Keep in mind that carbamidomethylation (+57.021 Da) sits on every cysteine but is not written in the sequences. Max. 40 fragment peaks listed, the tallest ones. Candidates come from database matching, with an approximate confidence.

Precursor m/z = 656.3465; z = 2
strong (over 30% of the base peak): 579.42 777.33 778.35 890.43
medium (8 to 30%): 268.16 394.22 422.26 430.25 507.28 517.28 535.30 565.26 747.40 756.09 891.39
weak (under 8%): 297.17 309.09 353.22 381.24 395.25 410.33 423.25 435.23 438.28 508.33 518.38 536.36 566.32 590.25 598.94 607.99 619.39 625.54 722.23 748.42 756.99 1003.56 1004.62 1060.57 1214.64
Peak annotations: 309.09: b4, 394.22: a5, 422.26: b5, 423.25: b5+i, 507.28: a6, 517.28: b6-18, 518.38: b6-18+i, 535.30: b6, 536.36: b6+i, 565.26: y4, 566.32: y4+i, 579.42: y10^2, 598.94: y11-18^2, 607.99: y11^2, 747.40: b8, 748.42: b8+i, 777.33: y6, 778.35: y6+i, 890.43: y7, 891.39: y7+i, 1003.56: y8, 1004.62: y8+i, 1060.57: y9, 1214.64: y11
First choice: PGPGLLPDGWFR (0.99)
Mods: none
Theoretical neutral mass: 1310.6772 Da
Precursor error: +1.0 ppm
Matched intensity: 84%
Bond coverage: 7 of 11
Observed mass: 1310.678 Da
Stretches of unproven order: P7-D8, G9-R12

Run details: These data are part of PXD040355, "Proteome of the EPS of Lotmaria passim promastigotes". Sample conditions: organism: Lotmaria passim; material: extracellular polymeric substances with extracellular vesicles from promastigotes; time: late-log phase; extract: 100,000 x g ultracentrifugation pellet, in-gel trypsin digest. Digestion of the proteins employed trypsin. Mass spectrometer: LTQ Orbitrap Velos. Fragmentation method: CID. The fragment scans are low resolution (about ±0.5 m/z).